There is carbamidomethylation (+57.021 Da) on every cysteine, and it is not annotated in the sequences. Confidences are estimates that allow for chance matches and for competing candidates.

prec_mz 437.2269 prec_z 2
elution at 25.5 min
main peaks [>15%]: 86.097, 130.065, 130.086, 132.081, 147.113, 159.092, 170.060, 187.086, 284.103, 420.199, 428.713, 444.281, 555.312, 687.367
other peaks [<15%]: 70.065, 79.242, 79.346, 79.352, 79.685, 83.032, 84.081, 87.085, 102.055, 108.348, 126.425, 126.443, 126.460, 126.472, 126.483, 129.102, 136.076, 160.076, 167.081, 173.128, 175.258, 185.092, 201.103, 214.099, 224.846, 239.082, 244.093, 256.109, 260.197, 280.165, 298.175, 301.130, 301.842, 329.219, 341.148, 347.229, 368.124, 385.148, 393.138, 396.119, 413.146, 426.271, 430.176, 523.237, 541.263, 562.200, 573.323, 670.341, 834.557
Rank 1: WNEPSIK
Certainty: 99%
Modified residues: none
Chemical formula: C40H60N10O12
Matched intensity: 64%
Source protein: N-acetyltransferase domain-containing protein (SMACR_07295, A0A8S8ZPX4)
Residues: 151-157
Taxon: Sordaria macrospora
Residues the ladder does not order: none
Matched peaks:
mz,ion
70.065,immonium P
84.081,immonium K-17
86.097,immonium L/I
102.055,immonium E
129.102,y1-18
130.086,y1-17
147.113,y1
159.092,immonium W
167.081,PS-18 internal
185.092,PS internal
244.093,NE internal
260.197,y2
280.165,PSI-18 internal
284.103,b2-17
298.175,PSI internal
301.130,b2
329.219,y3-18
341.148,NEP internal
347.229,y3
413.146,b3-17
426.271,y4-18
428.713,precursor-17^2
430.176,b3
444.281,y4
555.312,y5-18
573.323,y5
670.341,y6-17
687.367,y6

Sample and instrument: The sample derives from Sordaria macrospora. Sample conditions: strain: R19027 (wild type); genotype: wild type; genome: PRJNA391581; material: mycelium; time: 7 days; medium: BMM liquid medium; method: trypsin digestion, pH 8. The digest was prepared with trypsin.